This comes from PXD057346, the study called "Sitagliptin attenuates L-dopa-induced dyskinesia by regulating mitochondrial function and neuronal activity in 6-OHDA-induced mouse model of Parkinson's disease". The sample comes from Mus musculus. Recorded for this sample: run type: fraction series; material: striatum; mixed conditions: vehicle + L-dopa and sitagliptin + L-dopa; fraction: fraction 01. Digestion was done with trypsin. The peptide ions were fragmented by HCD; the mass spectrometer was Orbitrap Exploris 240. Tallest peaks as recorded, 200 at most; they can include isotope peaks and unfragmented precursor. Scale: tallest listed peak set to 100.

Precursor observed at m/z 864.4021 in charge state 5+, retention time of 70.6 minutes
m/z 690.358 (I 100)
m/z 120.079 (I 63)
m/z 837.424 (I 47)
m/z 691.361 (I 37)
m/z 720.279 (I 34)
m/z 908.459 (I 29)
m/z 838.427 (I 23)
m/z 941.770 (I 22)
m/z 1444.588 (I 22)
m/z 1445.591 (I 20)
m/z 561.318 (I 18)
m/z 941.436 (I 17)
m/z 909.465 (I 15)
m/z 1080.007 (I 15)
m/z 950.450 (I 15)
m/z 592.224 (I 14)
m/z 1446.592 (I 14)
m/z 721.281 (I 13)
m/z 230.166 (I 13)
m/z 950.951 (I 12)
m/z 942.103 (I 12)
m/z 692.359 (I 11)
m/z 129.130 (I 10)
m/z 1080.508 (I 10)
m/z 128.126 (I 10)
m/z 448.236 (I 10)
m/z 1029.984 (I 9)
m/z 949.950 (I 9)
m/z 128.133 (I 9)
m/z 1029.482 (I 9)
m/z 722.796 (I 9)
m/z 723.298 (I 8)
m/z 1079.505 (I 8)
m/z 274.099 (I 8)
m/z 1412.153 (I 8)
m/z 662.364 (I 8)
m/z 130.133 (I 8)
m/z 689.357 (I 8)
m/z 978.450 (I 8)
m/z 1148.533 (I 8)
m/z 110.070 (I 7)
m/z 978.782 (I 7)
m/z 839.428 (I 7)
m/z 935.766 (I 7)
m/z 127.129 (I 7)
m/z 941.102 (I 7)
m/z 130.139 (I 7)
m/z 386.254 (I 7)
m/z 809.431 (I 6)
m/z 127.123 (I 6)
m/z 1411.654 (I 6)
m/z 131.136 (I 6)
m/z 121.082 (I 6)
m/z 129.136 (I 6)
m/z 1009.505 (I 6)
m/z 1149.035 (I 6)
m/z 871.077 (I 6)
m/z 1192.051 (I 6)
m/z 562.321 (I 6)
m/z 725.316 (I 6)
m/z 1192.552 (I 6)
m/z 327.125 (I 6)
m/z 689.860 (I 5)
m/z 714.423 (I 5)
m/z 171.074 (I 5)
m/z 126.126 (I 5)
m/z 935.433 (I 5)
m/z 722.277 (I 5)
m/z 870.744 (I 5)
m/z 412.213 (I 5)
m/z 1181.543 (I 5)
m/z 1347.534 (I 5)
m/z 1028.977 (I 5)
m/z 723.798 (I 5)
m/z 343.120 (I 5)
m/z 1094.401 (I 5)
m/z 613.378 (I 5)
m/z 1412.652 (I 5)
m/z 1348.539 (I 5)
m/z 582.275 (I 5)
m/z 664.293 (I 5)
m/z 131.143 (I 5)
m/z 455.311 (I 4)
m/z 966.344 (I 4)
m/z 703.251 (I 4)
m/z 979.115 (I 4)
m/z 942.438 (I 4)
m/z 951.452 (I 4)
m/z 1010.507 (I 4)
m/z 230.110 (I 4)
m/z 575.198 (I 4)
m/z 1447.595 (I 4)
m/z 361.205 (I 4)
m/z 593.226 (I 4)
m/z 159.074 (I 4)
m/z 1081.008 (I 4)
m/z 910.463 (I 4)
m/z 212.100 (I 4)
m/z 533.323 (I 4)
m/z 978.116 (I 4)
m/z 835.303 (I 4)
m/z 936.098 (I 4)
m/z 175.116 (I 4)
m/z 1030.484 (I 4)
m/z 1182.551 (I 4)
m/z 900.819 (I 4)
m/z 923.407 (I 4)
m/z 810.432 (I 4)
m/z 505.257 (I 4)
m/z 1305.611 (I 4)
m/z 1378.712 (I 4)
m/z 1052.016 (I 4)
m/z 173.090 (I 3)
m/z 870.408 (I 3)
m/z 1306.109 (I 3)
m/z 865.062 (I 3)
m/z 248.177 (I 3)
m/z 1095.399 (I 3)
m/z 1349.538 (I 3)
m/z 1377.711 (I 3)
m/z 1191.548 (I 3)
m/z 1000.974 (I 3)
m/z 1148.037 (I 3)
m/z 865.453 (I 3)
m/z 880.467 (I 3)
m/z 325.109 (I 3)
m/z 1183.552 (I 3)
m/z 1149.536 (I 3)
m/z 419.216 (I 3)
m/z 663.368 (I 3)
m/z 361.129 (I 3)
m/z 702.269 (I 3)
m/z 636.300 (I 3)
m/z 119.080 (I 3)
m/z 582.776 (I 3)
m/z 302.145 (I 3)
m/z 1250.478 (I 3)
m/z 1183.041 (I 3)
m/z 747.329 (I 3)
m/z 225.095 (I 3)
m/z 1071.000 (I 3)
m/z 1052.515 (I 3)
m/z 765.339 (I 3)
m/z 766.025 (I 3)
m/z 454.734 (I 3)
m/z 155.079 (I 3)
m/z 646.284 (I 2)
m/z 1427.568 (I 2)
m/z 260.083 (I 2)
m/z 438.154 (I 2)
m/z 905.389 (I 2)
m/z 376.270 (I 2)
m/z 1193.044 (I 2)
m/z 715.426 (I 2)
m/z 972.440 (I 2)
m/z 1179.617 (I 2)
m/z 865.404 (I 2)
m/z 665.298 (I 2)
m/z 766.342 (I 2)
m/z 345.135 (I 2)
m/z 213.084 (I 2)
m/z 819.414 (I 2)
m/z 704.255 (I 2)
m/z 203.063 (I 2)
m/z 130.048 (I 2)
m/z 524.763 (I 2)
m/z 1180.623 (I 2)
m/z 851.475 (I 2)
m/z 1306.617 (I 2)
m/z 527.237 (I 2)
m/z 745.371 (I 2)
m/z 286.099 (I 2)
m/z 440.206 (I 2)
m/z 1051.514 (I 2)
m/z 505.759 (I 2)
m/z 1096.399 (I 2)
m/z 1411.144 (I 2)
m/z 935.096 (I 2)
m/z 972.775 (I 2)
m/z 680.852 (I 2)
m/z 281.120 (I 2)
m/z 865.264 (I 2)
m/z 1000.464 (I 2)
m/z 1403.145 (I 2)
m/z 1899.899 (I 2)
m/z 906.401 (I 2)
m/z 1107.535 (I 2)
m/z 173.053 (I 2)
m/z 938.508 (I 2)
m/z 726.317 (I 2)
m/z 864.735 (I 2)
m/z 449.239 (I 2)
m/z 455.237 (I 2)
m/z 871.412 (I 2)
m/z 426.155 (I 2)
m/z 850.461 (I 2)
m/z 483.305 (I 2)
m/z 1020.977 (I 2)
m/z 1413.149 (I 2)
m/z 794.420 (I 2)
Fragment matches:
y1 +R: 175.116
y4 +PC[+57.0215]C[+57.0215]: 592.224
y5 +Q: 720.279
y6 +D: 835.303
y7 +M: 966.344
y8 +Q: 1094.401
y10 +GV: 1250.478
y11 +P: 1347.534
y12 +P: 1444.588
y12++: 722.796
y14++ +PK[+229.1629]: 949.950
y15++ +T: 1000.464
y16++ +G: 1028.977
y17++ +T: 1079.505
y18++ +H: 1148.037
y19++ +S: 1191.548
y22+++ +GGL: 870.408
y24++ +PN[+0.9840]: 1411.144
y24+++: 941.102
b1 +[+229.1629]-M: 361.205
b2 +S: 448.236
b3 +L: 561.318
b4 +E: 690.358
b5 +F: 837.424
b6 +A: 908.459
b7 +T: 1009.505
b9 +GD: 1181.543
y4-NH3: 575.198
y5-NH3: 703.251
y12-NH3: 1427.568
y14-NH3++: 941.436
y17-NH3++: 1071.000
b5-H2O: 819.414
a3: 533.323
a4: 662.364
a5: 809.431
a6: 880.467
int(PG): 155.079
int(TG): 159.074
int(GD): 173.053
int(AT): 173.090
int(DS): 203.063
int(TQ-H2O): 212.100
int(PN[+0.9840]): 213.084
int(SH): 225.095
int(TQ): 230.110
int(GDS): 260.083
int(TGD): 274.099
int(PN[+0.9840]GG): 327.125
int(ATGD): 345.135
int(TGDS): 361.129
int(PN[+0.9840]GGL): 440.206
int(PK[+229.1629]): 455.311
int(PN[+0.9840]GGLS): 527.237
int(GTPK[+229.1629]): 613.378
H immonium: 110.070
F immonium: 120.079
tag ion: 230.166
reporter: 126.126
reporter: 127.123
reporter: 127.129
reporter: 128.126
reporter: 128.133
reporter: 129.130
reporter: 129.136
reporter: 130.133
reporter: 130.139
reporter: 131.136
reporter: 131.143
F immonium iso1: 121.082
b2 iso1: 449.239
b3 iso1: 562.321
y4 iso1: 593.226
a4 iso1: 663.368
b4 iso1: 691.361
b4 iso2: 692.359
y5-NH3 iso1: 704.255
y5 iso1: 721.281
y12++ iso1: 723.298
y12++ iso2: 723.798
a5 iso1: 810.432
b5 iso1: 838.427
b5 iso2: 839.428
y22+++ iso1: 870.744
y22+++ iso2: 871.077
y22+++ iso3: 871.412
b6 iso1: 909.465
b6 iso2: 910.463
y14++ iso1: 950.450
y14++ iso2: 950.951
y14++ iso3: 951.452
y15++ iso1: 1000.974
b7 iso1: 1010.507
y16++ iso1: 1029.482
y16++ iso2: 1029.984
y16++ iso3: 1030.484
y17++ iso1: 1080.007
y17++ iso2: 1080.508
y17++ iso3: 1081.008
y8 iso1: 1095.399
y8 iso2: 1096.399
y18++ iso1: 1148.533
y18++ iso2: 1149.035
y18++ iso3: 1149.536
b9 iso1: 1182.551
b9 iso2: 1183.552
y19++ iso1: 1192.051
y19++ iso2: 1192.552
y19++ iso3: 1193.044
y11 iso1: 1348.539
y11 iso2: 1349.538
y24++ iso1: 1411.654
y24++ iso2: 1412.153
y24++ iso3: 1412.652
y12 iso1: 1445.591
y12 iso2: 1446.592
y12 iso3: 1447.595
What it could be: {"[+229.1629]-MSLEFATGDSTQPN[+0.9840]GGLSHTGTPK[+229.1629]PPGVQMDQPC[+57.0215]C[+57.0215]R": "medium"}
Neutral mass: 4316.974 Da